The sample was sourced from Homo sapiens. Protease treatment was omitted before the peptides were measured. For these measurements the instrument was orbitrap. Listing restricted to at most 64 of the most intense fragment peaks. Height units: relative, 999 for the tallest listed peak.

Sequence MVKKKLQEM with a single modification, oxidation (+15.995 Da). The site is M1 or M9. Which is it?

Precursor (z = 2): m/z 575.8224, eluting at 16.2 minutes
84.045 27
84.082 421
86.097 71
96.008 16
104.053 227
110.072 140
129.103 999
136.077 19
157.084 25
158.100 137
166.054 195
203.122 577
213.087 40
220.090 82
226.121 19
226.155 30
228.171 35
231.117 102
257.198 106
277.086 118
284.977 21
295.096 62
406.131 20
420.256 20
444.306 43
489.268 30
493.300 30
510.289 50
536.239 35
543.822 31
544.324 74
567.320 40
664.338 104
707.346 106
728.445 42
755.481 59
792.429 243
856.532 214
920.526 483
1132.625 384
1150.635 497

Evidence: y_1 at 166.054, y_6 at 792.429 and y_7 at 920.526. Fits M9. Does not fit M1. Position of the modification: M9. Written out: MVKKKLQEM[Oxidation].

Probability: 0.99
Peak identities: y_1 (166.05), y_2 (295.10), y_4 (536.24), y_5 (664.34), y_6 (792.43), y_7 (920.53), b_2 (231.12), b_8++ (493.30), y_2-H2O (277.09), y_3-NH3 (406.13), y_7-CH4SO (856.53), a_2 (203.12), precursor-CH4SO++ (543.82), precursor (1150.64), int. VK (228.17), int. KK (257.20), immonium E-H2O (84.05), immonium K-NH3 (84.08), immonium L/I (86.10), immonium M (104.05)